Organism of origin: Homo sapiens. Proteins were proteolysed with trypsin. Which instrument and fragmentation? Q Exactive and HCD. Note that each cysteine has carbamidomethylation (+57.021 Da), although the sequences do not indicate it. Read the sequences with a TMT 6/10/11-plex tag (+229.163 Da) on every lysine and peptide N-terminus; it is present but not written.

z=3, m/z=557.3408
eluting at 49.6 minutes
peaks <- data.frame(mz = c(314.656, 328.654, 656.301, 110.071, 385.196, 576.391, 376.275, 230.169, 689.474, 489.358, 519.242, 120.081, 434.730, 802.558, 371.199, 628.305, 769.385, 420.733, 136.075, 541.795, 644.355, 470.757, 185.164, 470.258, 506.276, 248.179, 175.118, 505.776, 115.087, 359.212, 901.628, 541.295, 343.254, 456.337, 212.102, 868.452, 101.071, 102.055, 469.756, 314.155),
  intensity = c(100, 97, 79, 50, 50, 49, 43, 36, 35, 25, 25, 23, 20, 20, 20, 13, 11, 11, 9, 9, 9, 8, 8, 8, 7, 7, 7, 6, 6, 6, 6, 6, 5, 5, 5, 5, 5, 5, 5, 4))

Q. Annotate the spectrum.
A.
376.275: y(1)+
489.358: y(2)+
576.391: y(3)+
689.474: y(4)+
802.558: y(5)+
901.628: y(6)+
359.212: b(1)+
519.242: b(2)+
656.301: b(3)+
328.654: b(3)++
769.385: b(4)+
385.196: b(4)++
868.452: b(5)+
434.730: b(5)++
628.305: a(3)+
102.055: imm E
110.071: imm H
230.169: intact tag

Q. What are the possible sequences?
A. ECHLVILSLK
ID confidence: 0.99

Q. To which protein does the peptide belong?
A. Nucleolus and neural progenitor protein (NEPRO, Q6NW34), residues 45 to 54.

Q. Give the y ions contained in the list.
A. y1, y2, y3, y4, y5 and y6.

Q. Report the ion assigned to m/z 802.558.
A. That's y(5)+ at m/z 802.558, in other words the last 5 residues (ILSLK), charge 1+.

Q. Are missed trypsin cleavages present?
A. No, none.